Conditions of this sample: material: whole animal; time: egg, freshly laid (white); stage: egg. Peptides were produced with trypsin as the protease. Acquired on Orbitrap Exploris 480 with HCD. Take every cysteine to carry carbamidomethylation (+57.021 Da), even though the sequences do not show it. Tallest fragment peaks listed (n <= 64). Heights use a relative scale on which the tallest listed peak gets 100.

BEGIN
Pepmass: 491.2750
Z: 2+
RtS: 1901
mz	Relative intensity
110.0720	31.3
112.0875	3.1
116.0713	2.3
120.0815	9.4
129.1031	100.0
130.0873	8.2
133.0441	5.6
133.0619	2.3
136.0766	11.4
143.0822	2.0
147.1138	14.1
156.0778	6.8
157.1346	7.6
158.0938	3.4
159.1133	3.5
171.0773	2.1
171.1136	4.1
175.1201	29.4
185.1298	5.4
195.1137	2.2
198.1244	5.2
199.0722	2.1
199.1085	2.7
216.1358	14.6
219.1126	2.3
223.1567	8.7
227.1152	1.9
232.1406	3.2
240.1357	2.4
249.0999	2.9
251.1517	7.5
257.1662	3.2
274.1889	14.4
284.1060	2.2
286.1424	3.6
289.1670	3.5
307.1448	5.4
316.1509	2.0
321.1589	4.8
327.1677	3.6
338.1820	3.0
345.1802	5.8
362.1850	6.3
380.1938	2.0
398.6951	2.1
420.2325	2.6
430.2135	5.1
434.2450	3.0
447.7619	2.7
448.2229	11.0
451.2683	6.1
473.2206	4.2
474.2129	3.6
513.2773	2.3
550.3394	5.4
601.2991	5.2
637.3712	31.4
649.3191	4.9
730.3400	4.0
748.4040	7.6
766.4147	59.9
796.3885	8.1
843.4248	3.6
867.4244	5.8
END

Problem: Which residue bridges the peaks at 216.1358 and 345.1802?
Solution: The spacing comes out at 129.0444. That corresponds to glutamate (E), residue mass 129.0426.

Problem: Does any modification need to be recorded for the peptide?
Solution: None to report.

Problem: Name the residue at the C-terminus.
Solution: R = arginine.

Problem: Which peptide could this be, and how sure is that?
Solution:
* SKESVLYR (prob. 0.99)

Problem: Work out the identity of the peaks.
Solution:
112.0875  imm(R-NH3)
136.0766  imm(Y)
158.0938  y(1)-NH3
175.1201  y(1)
198.1244  b(2)-H2O
199.1085  b(2)-NH3
216.1358  b(2)
316.1509  internal ESV
321.1589  y(2)-NH3
327.1677  b(3)-H2O
338.1820  y(2)
345.1802  b(3)
434.2450  y(3)-NH3
447.7619  y(7)++
451.2683  y(3)
550.3394  y(4)
637.3712  y(5)
748.4040  y(6)-H2O
766.4147  y(6)

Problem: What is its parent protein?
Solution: AAA+ ATPase domain-containing protein (A0A8R2DKH8), residues 419 to 426.

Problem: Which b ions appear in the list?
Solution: b2 and b3.